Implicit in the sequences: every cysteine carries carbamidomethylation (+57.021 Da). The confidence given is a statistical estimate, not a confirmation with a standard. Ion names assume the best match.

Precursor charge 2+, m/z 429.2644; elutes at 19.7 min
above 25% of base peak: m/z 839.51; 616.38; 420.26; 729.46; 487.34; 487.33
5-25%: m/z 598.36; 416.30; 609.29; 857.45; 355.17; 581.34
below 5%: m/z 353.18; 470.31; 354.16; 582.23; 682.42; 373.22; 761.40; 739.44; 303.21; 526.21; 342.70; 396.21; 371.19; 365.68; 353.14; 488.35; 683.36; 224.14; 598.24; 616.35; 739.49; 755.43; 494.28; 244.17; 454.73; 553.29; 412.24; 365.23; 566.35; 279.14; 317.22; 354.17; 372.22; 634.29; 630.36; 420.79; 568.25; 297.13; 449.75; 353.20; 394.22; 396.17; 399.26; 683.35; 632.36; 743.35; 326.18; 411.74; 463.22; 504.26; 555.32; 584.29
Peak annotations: 303.21 is y2, 416.30 is y3, 487.34 is y4, 244.17 is y4++, 616.38 is y5, 729.46 is y6, 365.23 is y6++, 371.19 is b3, 555.32 is b5, 470.31 is y4-NH3, 598.36 is y5-H2O, 224.14 is b2-H2O, 353.18 is b3-H2O, 354.16 is b3-NH3, 420.26 is precursor-H2O++
Best candidate: QIEALRK
Confidence: 0.95
Formula: C37H68N12O11
Error: +1.4 ppm
Observed mass: 856.514 Da
Residues whose order the peaks leave open: R6-K7

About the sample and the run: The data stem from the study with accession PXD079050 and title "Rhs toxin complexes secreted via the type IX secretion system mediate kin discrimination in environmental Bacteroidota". The sample originates from Chryseobacterium nematophagum. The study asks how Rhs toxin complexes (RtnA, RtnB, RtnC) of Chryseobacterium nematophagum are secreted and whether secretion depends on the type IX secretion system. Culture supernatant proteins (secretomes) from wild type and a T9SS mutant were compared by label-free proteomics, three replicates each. Sample details: material: culture supernatant (secreted proteins); genotype: wild type; time: overnight culture; extract: TCA precipitation. The protease here was trypsin. Instrument = timsTOF HT.